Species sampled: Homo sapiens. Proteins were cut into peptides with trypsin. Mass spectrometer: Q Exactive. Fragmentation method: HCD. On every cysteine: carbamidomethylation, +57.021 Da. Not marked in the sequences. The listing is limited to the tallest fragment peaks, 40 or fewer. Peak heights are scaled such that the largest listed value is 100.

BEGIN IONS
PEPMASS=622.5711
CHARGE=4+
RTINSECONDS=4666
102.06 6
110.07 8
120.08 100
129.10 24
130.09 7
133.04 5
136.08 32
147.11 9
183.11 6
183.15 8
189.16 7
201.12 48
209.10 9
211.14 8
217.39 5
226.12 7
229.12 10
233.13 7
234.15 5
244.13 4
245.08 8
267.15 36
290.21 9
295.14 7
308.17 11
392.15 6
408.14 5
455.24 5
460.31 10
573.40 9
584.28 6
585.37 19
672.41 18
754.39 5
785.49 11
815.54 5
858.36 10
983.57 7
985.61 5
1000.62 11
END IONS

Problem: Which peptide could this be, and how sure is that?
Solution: AHVFECNLESSVESIISPK[+114.0429]VK [99%]

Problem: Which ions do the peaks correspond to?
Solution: 102.06 is imm E, 110.07 is imm H, 120.08 is imm F, 129.10 is y1-H2O, 130.09 is y1-NH3, 133.04 is imm C(cam), 147.11 is y1, 183.11 is internal SI-H2O, 201.12 is internal SI, 209.10 is b2, 229.12 is internal VE, 308.17 is b3, 455.24 is b4, 584.28 is b5, 585.37 is y4, 672.41 is y5, 785.49 is y6, 858.36 is b7, 985.61 is y8

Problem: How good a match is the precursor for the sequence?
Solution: The theoretical value, m/z 622.5692, yields a relative error of +3.1 ppm.

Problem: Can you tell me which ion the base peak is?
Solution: The signal at m/z 120.08 is annotated imm F: the immonium ion of phenylalanine.